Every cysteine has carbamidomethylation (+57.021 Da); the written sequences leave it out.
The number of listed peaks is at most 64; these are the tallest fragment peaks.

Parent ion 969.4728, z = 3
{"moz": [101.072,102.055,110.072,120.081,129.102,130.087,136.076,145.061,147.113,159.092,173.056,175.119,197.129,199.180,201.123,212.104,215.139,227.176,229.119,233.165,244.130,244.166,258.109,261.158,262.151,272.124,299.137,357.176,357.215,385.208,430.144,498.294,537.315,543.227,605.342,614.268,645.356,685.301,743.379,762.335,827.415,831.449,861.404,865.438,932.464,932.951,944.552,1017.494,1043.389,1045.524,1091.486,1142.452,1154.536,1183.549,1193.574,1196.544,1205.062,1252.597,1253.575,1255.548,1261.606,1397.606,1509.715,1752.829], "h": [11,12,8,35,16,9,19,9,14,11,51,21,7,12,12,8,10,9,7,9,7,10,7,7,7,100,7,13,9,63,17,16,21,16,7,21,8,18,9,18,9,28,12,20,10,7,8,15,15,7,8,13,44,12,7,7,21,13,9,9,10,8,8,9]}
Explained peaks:
m/z 175.119: y1 +R
m/z 645.356: y5
m/z 865.438: y7 +GY
m/z 1252.597: y11
m/z 1509.715: y14 +GSL
m/z 1752.829: y17 +GGE
m/z 1154.536: y22²⁺
m/z 1205.062: y23²⁺ +T
m/z 1261.606: y24²⁺ +I
m/z 173.056: b1 +[Carbamyl]-E
m/z 272.124: b2 +V
m/z 385.208: b3 +I
m/z 498.294: b4 +I
m/z 1196.544: y23-NH3²⁺
m/z 145.061: a1
m/z 244.130: a2
m/z 357.215: a3
m/z 197.129: internal IT-H2O
m/z 199.180: internal II-CO
m/z 201.123: internal SL
m/z 212.104: internal PN
m/z 215.139: internal IT
m/z 227.176: internal II
m/z 299.137: internal PNS
m/z 102.055: immonium E
m/z 110.072: immonium H
m/z 136.076: immonium Y
m/z 159.092: immonium W
Putative IDs:
  [Carbamyl]-EVIITPNSAWGGEGSLGCGIGYGYLHR (0.90)
PTMs: carbamylation on the N-terminus; Theoretical neutral mass: 2905.3817 Da; Cleavages seen: 11 of 26; Source protein: Golgi reassembly-stacking protein 2 (GORASP2, Q9H8Y8); Observed mass: 2905.397 Da

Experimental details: Sample origin: Homo sapiens. Sample details: material: cell line; strain: SNU119. Cleaved with trypsin. Precursors were fragmented using HCD.